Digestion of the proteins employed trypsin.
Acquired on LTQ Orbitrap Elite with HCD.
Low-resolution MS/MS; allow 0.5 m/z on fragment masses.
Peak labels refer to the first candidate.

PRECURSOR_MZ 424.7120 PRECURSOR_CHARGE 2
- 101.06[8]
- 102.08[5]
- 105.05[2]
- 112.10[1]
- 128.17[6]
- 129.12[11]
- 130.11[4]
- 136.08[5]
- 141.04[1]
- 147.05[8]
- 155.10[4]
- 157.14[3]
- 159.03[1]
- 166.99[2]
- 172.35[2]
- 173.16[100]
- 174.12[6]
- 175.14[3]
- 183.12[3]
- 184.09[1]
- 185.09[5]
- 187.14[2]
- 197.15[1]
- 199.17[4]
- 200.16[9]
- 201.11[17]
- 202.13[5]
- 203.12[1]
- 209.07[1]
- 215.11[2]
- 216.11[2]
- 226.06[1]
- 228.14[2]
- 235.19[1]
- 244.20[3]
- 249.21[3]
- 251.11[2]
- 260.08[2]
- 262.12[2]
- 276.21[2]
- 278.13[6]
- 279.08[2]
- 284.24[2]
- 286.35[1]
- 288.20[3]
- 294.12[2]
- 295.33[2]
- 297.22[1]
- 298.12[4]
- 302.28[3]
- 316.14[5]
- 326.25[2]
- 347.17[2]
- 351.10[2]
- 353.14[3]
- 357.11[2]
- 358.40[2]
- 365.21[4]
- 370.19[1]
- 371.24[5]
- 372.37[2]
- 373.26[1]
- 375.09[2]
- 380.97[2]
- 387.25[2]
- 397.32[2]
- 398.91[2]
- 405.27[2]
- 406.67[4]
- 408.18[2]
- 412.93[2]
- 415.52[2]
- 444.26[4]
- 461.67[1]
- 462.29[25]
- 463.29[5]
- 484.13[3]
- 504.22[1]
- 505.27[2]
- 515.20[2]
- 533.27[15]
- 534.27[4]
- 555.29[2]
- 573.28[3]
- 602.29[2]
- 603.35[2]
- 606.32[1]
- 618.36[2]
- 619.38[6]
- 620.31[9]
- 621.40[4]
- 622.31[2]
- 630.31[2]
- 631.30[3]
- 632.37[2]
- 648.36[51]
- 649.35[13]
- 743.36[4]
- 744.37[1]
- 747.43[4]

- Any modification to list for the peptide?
  Negative.

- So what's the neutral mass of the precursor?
  A neutral mass of 847.409 Da follows from (m/z − 1.00728) × 2.

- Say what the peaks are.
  {"y1-H2O": 129.12, "y1": 147.05, "a2": 173.16, "b2-H2O": 183.12, "b2": 201.11, "y2": 278.13, "a3": 288.20, "b3-H2O": 298.12, "b3": 316.14, "y3": 365.21, "y4-H2O": 444.26, "y4": 462.29, "y4 M+1": 463.29, "y5": 533.27, "y5 M+1": 534.27, "y6-NH3": 631.30, "y6": 648.36, "y6 M+1": 649.35, "y7": 747.43}

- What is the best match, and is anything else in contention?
  1. TVDAPSMK - very high

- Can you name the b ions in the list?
  b2 and b3.

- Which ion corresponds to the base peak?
  Ion a2 is the peak at m/z 173.16: the first 2 residues (TV), charge 1+, minus CO.

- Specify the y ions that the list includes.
  y1, y2, y3, y4, y5, y6 and y7.